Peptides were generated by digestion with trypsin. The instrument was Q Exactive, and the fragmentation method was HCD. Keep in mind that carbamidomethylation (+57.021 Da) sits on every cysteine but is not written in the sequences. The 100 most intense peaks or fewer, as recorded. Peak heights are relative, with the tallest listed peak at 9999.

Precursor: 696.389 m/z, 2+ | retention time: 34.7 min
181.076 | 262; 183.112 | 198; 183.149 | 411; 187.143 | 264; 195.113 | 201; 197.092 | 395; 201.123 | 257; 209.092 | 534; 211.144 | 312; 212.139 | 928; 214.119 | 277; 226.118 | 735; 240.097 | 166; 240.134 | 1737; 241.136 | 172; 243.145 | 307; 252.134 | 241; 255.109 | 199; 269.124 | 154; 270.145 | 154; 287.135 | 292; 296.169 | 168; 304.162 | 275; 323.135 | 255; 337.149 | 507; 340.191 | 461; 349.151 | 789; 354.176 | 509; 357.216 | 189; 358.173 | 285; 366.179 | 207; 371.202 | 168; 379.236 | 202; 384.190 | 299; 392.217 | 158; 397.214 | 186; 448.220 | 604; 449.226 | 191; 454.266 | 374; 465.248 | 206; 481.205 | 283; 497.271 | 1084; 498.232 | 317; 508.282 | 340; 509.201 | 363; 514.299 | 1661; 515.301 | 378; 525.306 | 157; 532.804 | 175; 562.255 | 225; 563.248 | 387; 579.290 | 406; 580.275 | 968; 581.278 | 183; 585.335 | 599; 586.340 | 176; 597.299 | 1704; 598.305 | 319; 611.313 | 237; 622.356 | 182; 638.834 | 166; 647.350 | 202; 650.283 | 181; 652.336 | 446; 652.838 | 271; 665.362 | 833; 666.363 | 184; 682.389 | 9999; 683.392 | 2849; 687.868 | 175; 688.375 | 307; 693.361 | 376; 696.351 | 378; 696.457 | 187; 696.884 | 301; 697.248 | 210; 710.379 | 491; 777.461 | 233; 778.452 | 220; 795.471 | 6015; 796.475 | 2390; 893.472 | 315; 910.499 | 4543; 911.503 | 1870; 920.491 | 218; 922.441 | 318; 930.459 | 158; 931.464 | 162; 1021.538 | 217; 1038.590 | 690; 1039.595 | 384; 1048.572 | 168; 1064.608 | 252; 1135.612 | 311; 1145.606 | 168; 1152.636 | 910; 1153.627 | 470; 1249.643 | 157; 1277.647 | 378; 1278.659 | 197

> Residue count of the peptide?
Residues: 12.

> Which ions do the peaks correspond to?
y6 = 682.389; y7 = 795.471; y8 = 910.499; y6 M+1 = 683.392; y7 M+1 = 796.475; y8 M+1 = 911.503; b2 = 240.134; b5 = 597.299; y4 = 514.299; y4-NH3 = 497.271; b5-NH3 = 580.275; a2 = 212.139; y10 = 1152.636; y6-NH3 = 665.362; y9 = 1038.590; y5 = 585.335; b3 = 354.176; b3-NH3 = 337.149; b6 = 710.379; int LP-CO = 183.149; b5-H2O = 579.290; y9 M+1 = 1039.595; y4 M+1 = 515.301; b6-NH3 = 693.361; int KDLP = 454.266; b5 M+1 = 598.305; y8-NH3 = 893.472; int LP = 211.144; y10-NH3 = 1135.612; int NK = 243.145; y2-NH3 = 287.135; int NKD = 358.173; y2 = 304.162; y7-H2O = 777.461; y7-NH3 = 778.452; b4-NH3 = 465.248; int LPAP = 379.236; int KDL = 357.216; y6-NH3 M+1 = 666.363; b5-NH3 M+1 = 581.278; y5 M+1 = 586.340; p-NH3^2+ = 687.868; b2 M+1 = 241.136; y11-NH3 = 1249.643

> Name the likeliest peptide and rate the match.
1) [Delta:H(2)C(2)]-VNNKDLPAPIER (90%)

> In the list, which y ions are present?
y2, y4, y5, y6, y7, y8, y9 and y10.